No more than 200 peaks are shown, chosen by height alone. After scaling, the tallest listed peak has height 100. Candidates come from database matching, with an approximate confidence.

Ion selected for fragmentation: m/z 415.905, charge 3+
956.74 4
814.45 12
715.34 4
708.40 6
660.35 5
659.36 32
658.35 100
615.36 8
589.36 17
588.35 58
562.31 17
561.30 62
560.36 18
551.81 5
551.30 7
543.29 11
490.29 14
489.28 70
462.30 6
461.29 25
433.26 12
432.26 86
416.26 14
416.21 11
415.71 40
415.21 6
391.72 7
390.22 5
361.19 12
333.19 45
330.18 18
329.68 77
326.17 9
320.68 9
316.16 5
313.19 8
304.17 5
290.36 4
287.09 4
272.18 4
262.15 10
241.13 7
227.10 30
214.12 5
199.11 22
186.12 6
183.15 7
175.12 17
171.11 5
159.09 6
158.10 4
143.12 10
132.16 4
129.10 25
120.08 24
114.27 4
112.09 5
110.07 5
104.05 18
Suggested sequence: KFGGVVPEVASR
Confidence: 99%
Other possibilities: nothing close
Modified residues: none | Elemental formula: C56H92N16O16 | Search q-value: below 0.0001 | Observed mass: 1244.693 Da | Order not fixed by the main ion series: K1-G3, V9-A10
Peaks accounted for: y6 at 658.35 | y4 at 432.26 | y6++ at 329.68 | b5 at 489.28 | y5 at 561.30 | b6 at 588.35 | b3 at 333.19 | y6 isotope at 659.36 | int PE at 227.10 | a5 at 461.29 | imm(F) at 120.08 | int PE-CO at 199.11 | y6++ isotope at 330.18 | a6 at 560.36 | b6 isotope at 589.36 | y5 isotope at 562.31 | y1 at 175.12 | b5 isotope at 490.29 | y4 isotope at 433.26 | int FGGV at 361.19 | b8 at 814.45 | y5-H2O at 543.29 | y2 at 262.15 | int VA-CO at 143.12 | int VPE at 326.17 | y6-H2O++ at 320.68 | int GGVV at 313.19 | a5 isotope at 462.30 | b4 at 390.22 | imm(R-NH3) at 112.09 | int GGV at 214.12 | int VA at 171.11 | b3-H2O++ at 158.10

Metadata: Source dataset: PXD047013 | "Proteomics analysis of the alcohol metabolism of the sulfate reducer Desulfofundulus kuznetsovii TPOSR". The sample under study is from Desulfofundulus sp. TPOSR. Cleavage enzyme: trypsin. Run on Orbitrap Exploris 480, fragmented with HCD.